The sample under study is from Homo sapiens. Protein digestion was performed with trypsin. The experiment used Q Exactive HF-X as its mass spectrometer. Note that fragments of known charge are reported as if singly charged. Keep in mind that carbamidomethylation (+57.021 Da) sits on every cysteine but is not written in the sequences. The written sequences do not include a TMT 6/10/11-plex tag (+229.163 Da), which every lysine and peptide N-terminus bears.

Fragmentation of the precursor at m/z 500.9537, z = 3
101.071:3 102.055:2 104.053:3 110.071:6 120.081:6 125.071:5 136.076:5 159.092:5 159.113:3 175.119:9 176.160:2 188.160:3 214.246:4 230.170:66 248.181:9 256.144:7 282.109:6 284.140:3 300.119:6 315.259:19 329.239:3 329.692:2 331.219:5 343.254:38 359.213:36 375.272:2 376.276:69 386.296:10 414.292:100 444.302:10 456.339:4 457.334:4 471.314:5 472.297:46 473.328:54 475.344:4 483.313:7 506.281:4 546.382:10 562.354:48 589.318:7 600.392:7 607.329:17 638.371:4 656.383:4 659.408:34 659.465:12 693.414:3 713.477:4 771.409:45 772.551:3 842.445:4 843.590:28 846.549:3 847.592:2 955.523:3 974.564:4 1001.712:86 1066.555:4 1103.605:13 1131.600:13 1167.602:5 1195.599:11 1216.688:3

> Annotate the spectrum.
[(376.276, "y1"), (562.354, "y2"), (659.408, "y3"), (359.213, "b1"), (472.297, "b2"), (656.383, "b4"), (771.409, "b5"), (842.445, "b6"), (506.281, "y7-H2O^2+"), (638.371, "b4-H2O"), (331.219, "a1"), (444.302, "a2"), (282.109, "PSD-H2O internal"), (300.119, "PSD internal"), (102.055, "Imm-E"), (159.092, "Imm-W"), (230.170, "cleaved tag")]

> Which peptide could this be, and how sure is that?
EIPSDAPWK
P(correct): 99%